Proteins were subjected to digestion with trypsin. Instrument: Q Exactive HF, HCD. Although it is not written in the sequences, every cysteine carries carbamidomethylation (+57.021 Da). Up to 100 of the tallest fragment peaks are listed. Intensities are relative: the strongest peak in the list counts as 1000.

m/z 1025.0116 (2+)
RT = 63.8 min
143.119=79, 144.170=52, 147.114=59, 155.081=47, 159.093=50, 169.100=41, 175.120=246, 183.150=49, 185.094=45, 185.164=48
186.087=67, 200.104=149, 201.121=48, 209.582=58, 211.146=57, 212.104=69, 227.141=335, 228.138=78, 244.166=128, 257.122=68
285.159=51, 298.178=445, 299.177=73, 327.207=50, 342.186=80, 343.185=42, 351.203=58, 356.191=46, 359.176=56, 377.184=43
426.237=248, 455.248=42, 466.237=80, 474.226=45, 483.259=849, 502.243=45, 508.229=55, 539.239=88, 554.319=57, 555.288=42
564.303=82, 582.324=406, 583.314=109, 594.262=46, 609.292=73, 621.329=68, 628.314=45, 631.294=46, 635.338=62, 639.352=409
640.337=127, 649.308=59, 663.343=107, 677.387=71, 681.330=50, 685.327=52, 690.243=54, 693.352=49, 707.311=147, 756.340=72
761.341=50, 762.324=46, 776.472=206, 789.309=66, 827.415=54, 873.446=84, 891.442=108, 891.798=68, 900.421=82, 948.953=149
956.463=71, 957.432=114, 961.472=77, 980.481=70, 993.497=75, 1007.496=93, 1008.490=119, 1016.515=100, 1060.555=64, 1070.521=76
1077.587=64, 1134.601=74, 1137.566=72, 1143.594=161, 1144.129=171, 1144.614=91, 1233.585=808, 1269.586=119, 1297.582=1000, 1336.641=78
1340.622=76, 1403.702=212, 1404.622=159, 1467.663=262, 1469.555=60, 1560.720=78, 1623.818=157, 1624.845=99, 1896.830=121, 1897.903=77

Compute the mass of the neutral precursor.
2048.009 Da, found by subtracting 1.00728 from the m/z and multiplying the difference by 2.

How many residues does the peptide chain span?
Residues: 19.

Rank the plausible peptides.
[+27.9949]-VVAQGVGIPEDSIFTM[+15.9949]ADR, probability 0.90

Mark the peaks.
175.120 is y1 | 227.141 is b2 | 285.159 is internal QGV | 298.178 is b3 | 327.207 is internal GVGI | 426.237 is b4 | 466.237 is b5-NH3 | 483.259 is b5 | 508.229 is y4 | 582.324 is b6 | 639.352 is b7 | 756.340 is y6 | 956.463 is y8 | 961.472 is y18++ | 1233.585 is y11-CH4SO | 1297.582 is y11